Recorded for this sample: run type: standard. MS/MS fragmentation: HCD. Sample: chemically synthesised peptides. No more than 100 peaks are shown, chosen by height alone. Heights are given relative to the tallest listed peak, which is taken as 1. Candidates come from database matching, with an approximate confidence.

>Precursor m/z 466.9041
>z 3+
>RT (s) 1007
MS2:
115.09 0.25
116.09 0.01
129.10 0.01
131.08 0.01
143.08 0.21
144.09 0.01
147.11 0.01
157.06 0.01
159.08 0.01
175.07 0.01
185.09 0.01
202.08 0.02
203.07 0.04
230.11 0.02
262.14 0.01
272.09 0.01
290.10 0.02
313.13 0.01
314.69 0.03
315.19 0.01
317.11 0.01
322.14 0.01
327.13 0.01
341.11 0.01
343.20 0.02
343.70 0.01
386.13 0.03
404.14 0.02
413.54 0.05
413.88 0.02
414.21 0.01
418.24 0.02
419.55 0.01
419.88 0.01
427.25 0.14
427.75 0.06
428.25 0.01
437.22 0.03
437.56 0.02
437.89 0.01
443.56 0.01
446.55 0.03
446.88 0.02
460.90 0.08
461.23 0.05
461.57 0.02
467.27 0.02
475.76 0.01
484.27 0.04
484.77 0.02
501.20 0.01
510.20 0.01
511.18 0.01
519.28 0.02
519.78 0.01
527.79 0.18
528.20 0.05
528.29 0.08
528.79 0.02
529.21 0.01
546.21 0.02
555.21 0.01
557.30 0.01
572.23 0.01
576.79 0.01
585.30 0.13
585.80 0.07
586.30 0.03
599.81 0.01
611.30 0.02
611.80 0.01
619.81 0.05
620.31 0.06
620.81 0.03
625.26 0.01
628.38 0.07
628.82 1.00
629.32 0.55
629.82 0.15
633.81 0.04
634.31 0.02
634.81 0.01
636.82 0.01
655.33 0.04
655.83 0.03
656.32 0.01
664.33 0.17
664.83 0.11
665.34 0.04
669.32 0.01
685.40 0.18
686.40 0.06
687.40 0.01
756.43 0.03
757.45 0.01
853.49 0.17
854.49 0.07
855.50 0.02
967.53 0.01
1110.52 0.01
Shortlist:
* AASDSNPAGPLRDK (0.99)
Molecular formula: C57H95N19O22; Calculated mass: 1397.6899 Da; Precursor error: +0.4 ppm; Residues the ladder does not order: P10-L11
Ion assignments: 115.09: a2; 116.09: a2 13C; 129.10: y1-H2O; 131.08: int(AS-CO); 143.08: b2; 144.09: b2 13C; 147.11: y1; 159.08: int(AS); 175.07: int(SD-CO); 202.08: int(SN); 203.07: int(SD); 230.11: b3; 262.14: y2; 272.09: int(SDS-H2O); 290.10: int(SDS); 314.69: y5^2; 315.19: y5^2 13C; 317.11: int(DSN); 327.13: b4-H2O; 343.20: y6^2; 343.70: y6^2 13C; 404.14: int(SDSN); 418.24: y3; 419.55: y12^3; 419.88: y12^3 13C; 427.25: y8^2; 427.75: y8^2 13C; 428.25: y8^2 13C2; 460.90: precursor-H2O^3; 461.23: precursor-H2O^3 13C; 461.57: precursor-H2O^3 13C2; 475.76: y9-NH3^2; 484.27: y9^2; 484.77: y9^2 13C; 519.28: y10-NH3^2; 519.78: y10-NH3^2 13C; 527.79: y10^2; 528.20: b6-H2O; 528.29: y10^2 13C; 528.79: y10^2 13C2; 529.21: b6-H2O 13C; 546.21: b6; 576.79: y11-NH3^2; 585.30: y11^2; 585.80: y11^2 13C; 586.30: y11^2 13C2; 619.81: y12-H2O^2; 620.31: y12-NH3^2; 620.81: y12-NH3^2 13C; 625.26: b7-H2O; 628.38: y5; 628.82: y12^2; 629.32: y12^2 13C; 629.82: y12^2 13C2; 655.33: y13-H2O^2; 655.83: y13-H2O^2 13C; 656.32: y13-H2O^2 13C2; 664.33: y13^2; 664.83: y13^2 13C; 665.34: y13^2 13C2; 685.40: y6; 686.40: y6 13C; 687.40: y6 13C2; 756.43: y7; 853.49: y8; 854.49: y8 13C; 855.50: y8 13C2; 967.53: y9